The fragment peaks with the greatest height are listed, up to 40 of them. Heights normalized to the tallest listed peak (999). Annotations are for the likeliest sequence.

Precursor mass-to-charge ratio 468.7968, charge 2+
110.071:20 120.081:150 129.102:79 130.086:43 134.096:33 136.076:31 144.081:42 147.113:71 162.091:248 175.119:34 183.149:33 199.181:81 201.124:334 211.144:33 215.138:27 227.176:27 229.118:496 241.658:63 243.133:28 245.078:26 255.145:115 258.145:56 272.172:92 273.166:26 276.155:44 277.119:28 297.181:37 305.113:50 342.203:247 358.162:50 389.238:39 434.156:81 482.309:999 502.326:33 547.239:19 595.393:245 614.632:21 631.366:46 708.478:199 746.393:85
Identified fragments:
- y4, 482.309
- b2, 229.118
- a2, 201.124
- b3, 342.203
- y5, 595.393
- y6, 708.478
- y2-NH3, 255.145
- y2, 272.172
- internal-LL-CO, 199.181
- y4++, 241.658
- y1, 175.119
- internal-IP, 211.144
- internal-IP-CO, 183.149
- internal-LL, 227.176
Candidate sequences:
  DLLIPIPR (confidence 0.99)
PTMs: none; Molecular formula: C44H77N11O11; Bonds covered: 5 of 7; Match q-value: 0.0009; Organism: Saccharomyces cerevisiae; Termini: one end was not made by the enzyme

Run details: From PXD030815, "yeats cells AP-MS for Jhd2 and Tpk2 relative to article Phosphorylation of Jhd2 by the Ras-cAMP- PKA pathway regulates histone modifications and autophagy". This sample is of Saccharomyces cerevisiae origin. Sample conditions: material: affinity-purified protein complexes from cell lysate; medium: YPD rich medium; time: grown to OD600 1.0; extract: anti-FLAG or IgG bead affinity purification, on-bead trypsin digest. Cleaved with trypsin. Peptides were fragmented with HCD and the spectra were recorded on Q Exactive HF.